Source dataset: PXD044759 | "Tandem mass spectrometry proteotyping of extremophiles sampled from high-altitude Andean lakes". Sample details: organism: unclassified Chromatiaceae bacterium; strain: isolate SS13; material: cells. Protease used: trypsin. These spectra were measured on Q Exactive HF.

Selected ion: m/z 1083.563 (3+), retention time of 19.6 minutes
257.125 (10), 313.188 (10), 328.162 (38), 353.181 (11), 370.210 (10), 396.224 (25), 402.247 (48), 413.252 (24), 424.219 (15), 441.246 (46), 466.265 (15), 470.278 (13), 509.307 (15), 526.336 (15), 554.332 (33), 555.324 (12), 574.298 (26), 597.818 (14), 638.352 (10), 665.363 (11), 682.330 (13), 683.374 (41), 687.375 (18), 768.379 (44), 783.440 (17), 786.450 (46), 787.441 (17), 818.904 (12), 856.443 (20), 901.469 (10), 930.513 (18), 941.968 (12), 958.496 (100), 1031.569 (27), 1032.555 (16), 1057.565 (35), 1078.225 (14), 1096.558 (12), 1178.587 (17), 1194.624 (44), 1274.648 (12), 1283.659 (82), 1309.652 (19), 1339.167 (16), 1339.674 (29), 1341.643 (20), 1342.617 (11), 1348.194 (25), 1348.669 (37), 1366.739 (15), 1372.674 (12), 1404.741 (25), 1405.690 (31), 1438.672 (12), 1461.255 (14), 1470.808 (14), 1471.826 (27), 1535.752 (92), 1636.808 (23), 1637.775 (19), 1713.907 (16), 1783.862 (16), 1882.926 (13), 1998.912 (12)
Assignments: y9 958.496, y14 1535.752, y23(2+) 1283.659, y3 402.247, b5 441.246, y7 786.450, y14(2+) 768.379, y11 1194.624, b7 683.374, b4 328.162, y10 1057.565, b6 554.332, y24-17(2+) 1339.674, y5 574.298, y24(2+) 1348.194, a5 413.252, y15 1636.808, y12 1309.652, y6 687.375, y21(2+) 1178.587, y16 1783.862, b16 1713.907, y24-18(2+) 1339.167, b13 1366.739, b5-17 424.219, a6 526.336, y11(2+) 597.818, y26(2+) 1461.255, int PIMK 470.278, y17 1882.926, y23-18(2+) 1274.648, b20(2+) 1096.558, y17(2+) 941.968, y15(2+) 818.904, b7-18 665.363, int GAQL 370.210, int AQL 313.188, int GAQ 257.125, y8 901.469
Likeliest peptide: AGAQLLEPIMKVDVFTPEDHVGDVIGDLNR
Confidence: 99%
Other candidates: n/a
Modified residues: none
Molecular formula: C143H230N38O46S
Cleavages seen: 18 of 29
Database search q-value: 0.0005
Neutral mass: 3247.667 Da